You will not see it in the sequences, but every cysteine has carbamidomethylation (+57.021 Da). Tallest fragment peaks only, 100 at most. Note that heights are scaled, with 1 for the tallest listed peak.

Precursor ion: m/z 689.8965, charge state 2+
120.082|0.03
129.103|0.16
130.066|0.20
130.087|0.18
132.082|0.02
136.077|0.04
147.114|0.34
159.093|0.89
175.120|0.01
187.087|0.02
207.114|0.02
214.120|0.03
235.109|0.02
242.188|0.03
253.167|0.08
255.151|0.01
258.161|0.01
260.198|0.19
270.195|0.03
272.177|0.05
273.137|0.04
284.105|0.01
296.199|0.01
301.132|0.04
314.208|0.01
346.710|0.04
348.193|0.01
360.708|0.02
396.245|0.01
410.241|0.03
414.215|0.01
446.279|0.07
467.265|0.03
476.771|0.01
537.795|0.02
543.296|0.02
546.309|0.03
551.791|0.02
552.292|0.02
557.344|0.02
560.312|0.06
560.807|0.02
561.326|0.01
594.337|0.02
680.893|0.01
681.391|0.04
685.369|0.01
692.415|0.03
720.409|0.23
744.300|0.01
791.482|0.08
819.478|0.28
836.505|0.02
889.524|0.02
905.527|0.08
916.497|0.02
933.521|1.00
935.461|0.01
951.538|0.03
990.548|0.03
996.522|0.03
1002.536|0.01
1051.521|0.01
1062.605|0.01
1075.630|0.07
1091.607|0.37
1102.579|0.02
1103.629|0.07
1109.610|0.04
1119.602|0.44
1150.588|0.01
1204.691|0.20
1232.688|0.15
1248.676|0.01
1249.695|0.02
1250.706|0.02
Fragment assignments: 147.114 -> y1 | 260.198 -> y2 | 446.279 -> y3 | 996.522 -> y8 | 1109.610 -> y9 | 270.195 -> b2 | 557.344 -> b5 | 720.409 -> b6 | 360.708 -> b6++ | 819.478 -> b7 | 410.241 -> b7++ | 933.521 -> b8 | 467.265 -> b8++ | 1119.602 -> b9 | 1232.688 -> b10 | 129.103 -> y1-H2O | 130.087 -> y1-NH3 | 242.188 -> y2-H2O | 543.296 -> y4-NH3 | 1248.676 -> y10-NH3 | 253.167 -> b2-NH3 | 916.497 -> b8-NH3 | 1102.579 -> b9-NH3 | 551.791 -> b9-NH3++ | 692.415 -> a6 | 791.482 -> a7 | 905.527 -> a8 | 1091.607 -> a9 | 1204.691 -> a10 | 680.893 -> parent-H2O++ | 681.391 -> parent-NH3++ | 214.120 -> internal VN | 273.137 -> internal NW-CO | 301.132 -> internal NW | 414.215 -> internal NWI | 136.077 -> imm Y | 159.093 -> imm W | 552.292 -> b9-NH3++ isotope
First choice: LRISSYVNWIK (confidence 0.99)
PTMs: none; Formula: C65H103N17O16; Monoisotopic mass: 1377.7769 Da; Precursor mass error: +1.1 ppm; Share of listed intensity explained: 84%; Bonds covered: 8 of 10; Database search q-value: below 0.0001; Stretches of unproven order: L1-R2

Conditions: Digestion: trypsin. Mass spectrometer Orbitrap Exploris 480, fragmentation HCD.